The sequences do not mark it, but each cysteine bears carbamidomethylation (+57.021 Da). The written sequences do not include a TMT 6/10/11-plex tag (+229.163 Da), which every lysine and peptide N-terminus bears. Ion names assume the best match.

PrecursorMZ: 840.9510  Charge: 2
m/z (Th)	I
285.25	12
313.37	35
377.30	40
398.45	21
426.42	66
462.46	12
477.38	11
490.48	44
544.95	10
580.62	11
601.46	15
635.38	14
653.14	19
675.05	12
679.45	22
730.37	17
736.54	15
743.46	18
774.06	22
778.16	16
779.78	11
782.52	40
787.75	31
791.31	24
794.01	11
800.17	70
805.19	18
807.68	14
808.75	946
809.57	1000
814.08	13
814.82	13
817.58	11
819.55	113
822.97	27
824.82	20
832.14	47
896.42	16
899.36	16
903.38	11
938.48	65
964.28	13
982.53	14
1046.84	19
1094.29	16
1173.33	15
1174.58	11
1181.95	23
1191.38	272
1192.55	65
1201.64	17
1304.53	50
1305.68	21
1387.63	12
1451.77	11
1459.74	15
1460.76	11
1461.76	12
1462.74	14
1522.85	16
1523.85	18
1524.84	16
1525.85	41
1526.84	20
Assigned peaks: y10+ = 938.48, y13+ = 1191.38, y14+ = 1304.53, b1+ = 377.30, b2+ = 490.48, precursor-H2O++ = 832.14, y13+ isotope = 1192.55, y14+ isotope = 1305.68
Rank 1: M[+15.9949]LPGVGVFGTGSSAR
P(correct): 0.99
Modified residues: oxidation on M1
Formula: C70[13C]4H122N19[15N]O22S
Error: +0.4 ppm
Protein match: Glucose-fructose oxidoreductase domain-containing protein 2 (GFOD2, Q3B7J2)
Precursor neutral mass: 1679.887 Da
Residues the ladder does not order: P3-V5, G6-R15

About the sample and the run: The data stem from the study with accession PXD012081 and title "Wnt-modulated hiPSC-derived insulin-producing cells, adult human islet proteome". The analysed material came from Homo sapiens. Recorded for this sample: run type: fraction series; material: hiPSC-derived pancreatic endocrine cells and adult pancreatic islets (mixed in TMT pool); extract: basic pH reversed-phase peptide fraction. For digestion, trypsin was used. Spectra were acquired by CID fragmentation; the instrument was Orbitrap Fusion. Fragment tolerance: 0.5 m/z.